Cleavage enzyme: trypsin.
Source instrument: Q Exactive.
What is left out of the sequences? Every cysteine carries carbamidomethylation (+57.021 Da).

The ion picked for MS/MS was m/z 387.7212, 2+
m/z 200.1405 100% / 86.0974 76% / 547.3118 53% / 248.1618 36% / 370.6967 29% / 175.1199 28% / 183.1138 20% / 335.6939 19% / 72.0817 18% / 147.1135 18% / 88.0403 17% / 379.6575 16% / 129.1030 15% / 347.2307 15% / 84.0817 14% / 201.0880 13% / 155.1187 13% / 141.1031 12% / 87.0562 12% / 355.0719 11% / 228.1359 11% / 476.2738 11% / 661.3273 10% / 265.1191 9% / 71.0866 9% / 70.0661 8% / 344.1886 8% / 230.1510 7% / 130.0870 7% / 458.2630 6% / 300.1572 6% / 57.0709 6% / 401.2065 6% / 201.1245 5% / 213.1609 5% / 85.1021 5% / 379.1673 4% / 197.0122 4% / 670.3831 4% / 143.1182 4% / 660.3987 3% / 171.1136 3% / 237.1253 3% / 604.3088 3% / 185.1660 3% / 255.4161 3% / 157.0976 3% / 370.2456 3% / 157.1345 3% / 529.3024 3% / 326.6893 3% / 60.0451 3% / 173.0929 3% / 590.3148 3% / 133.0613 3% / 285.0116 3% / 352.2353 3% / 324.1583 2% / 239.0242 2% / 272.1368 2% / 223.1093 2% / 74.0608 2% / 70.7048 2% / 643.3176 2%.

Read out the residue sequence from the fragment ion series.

The neutral mass calculated from the precursor m/z 387.7212 and charge 2+ is 773.428 Da.

We read the y series from the C-terminus, starting from water plus a proton (19.018):
y1 147.1135: +128.0957 = K
y2 248.1618: +101.0483 = T
y3 347.2307: +99.0689 = V
y4 476.2738: +129.0431 = E
y5 547.3118: +71.0380 = A
y6 660.3987: +113.0869 = L/I
Last y ion to MH+: 114.04 = N

Matched to NIAEVTK, 773.428 Da calc. The steps do not tell L from I, so the letters chosen there are not shown by the ladders.

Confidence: 99%
Peak annotations: 72.0817 is imm V; 74.0608 is imm T; 84.0817 is imm K-NH3; 86.0974 is imm L/I; 87.0562 is a1; 129.1030 is y1-H2O; 130.0870 is y1-NH3; 147.1135 is y1; 173.0929 is internal AE-CO; 183.1138 is internal VT-H2O; 200.1405 is a2; 201.0880 is internal AE; 201.1245 is internal VT; 228.1359 is b2; 230.1510 is y2-H2O; 248.1618 is y2; 300.1572 is internal AEV; 347.2307 is y3; 401.2065 is internal AEVT; 458.2630 is y4-H2O; 476.2738 is y4; 529.3024 is y5-H2O; 547.3118 is y5; 660.3987 is y6